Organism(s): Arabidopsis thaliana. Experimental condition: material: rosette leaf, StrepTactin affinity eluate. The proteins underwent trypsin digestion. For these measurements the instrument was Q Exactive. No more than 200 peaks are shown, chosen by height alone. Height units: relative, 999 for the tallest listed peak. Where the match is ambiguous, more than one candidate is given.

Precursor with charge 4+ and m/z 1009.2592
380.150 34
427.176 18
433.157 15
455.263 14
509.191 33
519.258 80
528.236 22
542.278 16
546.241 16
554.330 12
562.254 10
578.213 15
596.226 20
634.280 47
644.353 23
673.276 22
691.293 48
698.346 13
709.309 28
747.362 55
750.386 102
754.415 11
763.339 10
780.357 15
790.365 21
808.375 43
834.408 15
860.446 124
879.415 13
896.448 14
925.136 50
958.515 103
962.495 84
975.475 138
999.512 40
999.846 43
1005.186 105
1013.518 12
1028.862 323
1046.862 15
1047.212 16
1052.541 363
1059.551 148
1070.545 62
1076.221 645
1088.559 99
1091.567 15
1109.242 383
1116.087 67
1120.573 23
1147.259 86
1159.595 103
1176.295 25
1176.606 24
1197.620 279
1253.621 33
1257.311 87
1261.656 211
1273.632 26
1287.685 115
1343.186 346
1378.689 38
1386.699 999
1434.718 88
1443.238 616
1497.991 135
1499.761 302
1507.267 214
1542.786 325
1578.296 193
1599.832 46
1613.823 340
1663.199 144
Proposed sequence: YTDESLVAAAQLSYQYISDRFLPDKAIDLIDEAGSR, secure, 99%
Modifications: none
Calculated mass: 4032.9957 Da
Precursor error: +3.0 ppm
Share of listed intensity explained: 88%
Backbone bonds with an ion: 26 of 35
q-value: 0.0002
Protein match: Chaperone protein ClpC1, chloroplastic (CLPC1, Q9FI56)
Residues: 460-495
Protein's organism: Arabidopsis thaliana
Measured neutral mass: 4033.008 Da
What each peak is:
  380.150 b3
  433.157 int(TDES)
  509.191 b4
  519.258 y5
  578.213 b5-H2O
  596.226 b5
  634.280 y6
  644.353 y12++
  691.293 b6-H2O
  709.309 b6
  747.362 y7
  750.386 y14++
  790.365 b7-H2O
  808.375 b7
  860.446 y8
  879.415 b8
  958.515 y17++
  962.495 y25+++
  975.475 y9
  1005.186 y26+++
  1028.862 y27+++
  1052.541 y28+++
  1059.551 y19++
  1070.545 y10-H2O
  1076.221 y29+++
  1088.559 y10
  1109.242 y30+++
  1116.087 y20++
  1159.595 y11
  1197.620 y21++
  1257.311 y34+++
  1261.656 y22++
  1287.685 y12
  1343.186 y23++
  1386.699 y24++
  1434.718 y25-NH3++
  1443.238 y25++
  1499.761 y14
  1507.267 y26++
  1542.786 y27++
  1578.296 y28++
  1613.823 y29++